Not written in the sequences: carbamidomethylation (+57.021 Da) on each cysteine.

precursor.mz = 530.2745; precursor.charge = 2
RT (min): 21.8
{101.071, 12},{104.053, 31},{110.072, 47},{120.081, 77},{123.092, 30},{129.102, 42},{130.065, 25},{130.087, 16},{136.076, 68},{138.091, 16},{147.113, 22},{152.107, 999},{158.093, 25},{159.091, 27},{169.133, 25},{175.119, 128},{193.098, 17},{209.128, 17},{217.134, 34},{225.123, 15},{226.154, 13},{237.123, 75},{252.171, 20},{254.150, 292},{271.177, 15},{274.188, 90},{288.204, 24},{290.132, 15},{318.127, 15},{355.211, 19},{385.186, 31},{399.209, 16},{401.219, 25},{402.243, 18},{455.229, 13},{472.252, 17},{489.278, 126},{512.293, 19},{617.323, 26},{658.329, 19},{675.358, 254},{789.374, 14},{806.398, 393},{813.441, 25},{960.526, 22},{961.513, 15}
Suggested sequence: GK[+68.0262]MWSNLR
Confidence in the match: 0.99
Modified residues: crotonylation on K2
Theoretical neutral mass: 1058.5331 Da
Precursor mass error: +1.2 ppm
Cleavages seen: 6 of 7
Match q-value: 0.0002
From protein: tRNA-modifying protein YgfZ (ygfZ, Q8XD41)
Position in protein: 67-74
Taxon: Escherichia coli
Order not shown by the fragments: G1-K2
Fragment ions:
{101.071, 12} "none",{104.053, 31} "M immonium",{110.072, 47} "none",{120.081, 77} "none",{123.092, 30} "none",{129.102, 42} "none",{130.065, 25} "none",{130.087, 16} "none",{136.076, 68} "none",{138.091, 16} "none",{147.113, 22} "none",{152.107, 999} "none",{158.093, 25} "y1-NH3",{159.091, 27} "W immonium",{169.133, 25} "none",{175.119, 128} "y1",{193.098, 17} "none",{209.128, 17} "none",{217.134, 34} "none",{225.123, 15} "none",{226.154, 13} "a2",{237.123, 75} "b2-NH3",{252.171, 20} "none",{254.150, 292} "b2",{271.177, 15} "y2-NH3",{274.188, 90} "none",{288.204, 24} "y2",{290.132, 15} "internal-MW-CO",{318.127, 15} "internal-MW",{355.211, 19} "none",{385.186, 31} "b3",{399.209, 16} "none",{401.219, 25} "none",{402.243, 18} "y3",{455.229, 13} "none",{472.252, 17} "y4-NH3",{489.278, 126} "y4",{512.293, 19} "none",{617.323, 26} "none",{658.329, 19} "y5-NH3",{675.358, 254} "y5",{789.374, 14} "y6-NH3",{806.398, 393} "y6",{813.441, 25} "none",{960.526, 22} "none",{961.513, 15} "none"

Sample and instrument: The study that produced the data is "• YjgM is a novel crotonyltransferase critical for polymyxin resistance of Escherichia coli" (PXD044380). Taxonomy: Escherichia coli. Experimental condition: material: whole-cell protein; genotype: wild type; extract: crotonyl-lysine peptide enrichment. Enzyme: trypsin. The measurements used Q Exactive as the mass spectrometer and HCD for fragmentation.